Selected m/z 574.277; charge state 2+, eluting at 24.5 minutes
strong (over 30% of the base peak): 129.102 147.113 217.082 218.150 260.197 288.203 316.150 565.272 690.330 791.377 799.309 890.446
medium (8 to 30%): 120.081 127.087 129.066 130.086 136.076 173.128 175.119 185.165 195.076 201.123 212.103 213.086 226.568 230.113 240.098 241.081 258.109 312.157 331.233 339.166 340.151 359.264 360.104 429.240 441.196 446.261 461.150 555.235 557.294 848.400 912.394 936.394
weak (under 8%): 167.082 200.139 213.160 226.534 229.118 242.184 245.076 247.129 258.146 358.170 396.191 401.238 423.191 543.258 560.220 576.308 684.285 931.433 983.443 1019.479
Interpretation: QEVTDEDIAK
Confidence: 99%
Alternative assignments: nothing close
Formula: C47H78N12O21; Monoisotopic mass: 1146.5404 Da; Explained intensity: 69%; Bonds covered: 8 of 9; Neutral mass: 1146.539 Da; Order not shown by the fragments: D5-E6
Fragment assignments:
  129.102 y1-H2O
  130.086 y1-NH3
  147.113 y1
  200.139 y2-H2O
  201.123 y2-NH3
  217.082 int TD
  218.150 y2
  229.118 int EV
  230.113 a2
  240.098 b2-H2O
  241.081 b2-NH3
  245.076 int DE
  258.109 b2
  316.150 int VTD
  331.233 y3
  339.166 b3-H2O
  340.151 b3-NH3
  360.104 int DED
  396.191 y7 2+
  441.196 b4-NH3
  446.261 y4
  461.150 int TDED
  555.235 b5-H2O
  557.294 y5-H2O
  565.272 prec-H2O 2+
  684.285 b6-H2O
  690.330 y6
  791.377 y7
  799.309 b7-H2O
  890.446 y8
  912.394 b8-H2O
  1019.479 y9

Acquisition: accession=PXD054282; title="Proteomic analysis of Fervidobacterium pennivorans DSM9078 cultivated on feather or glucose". Sample: Fervidobacterium pennivorans DSM 9078. Sample conditions: strain: DSM 9078; genome: CP003260. Digest: trypsin. Which instrument? Orbitrap Exploris 480.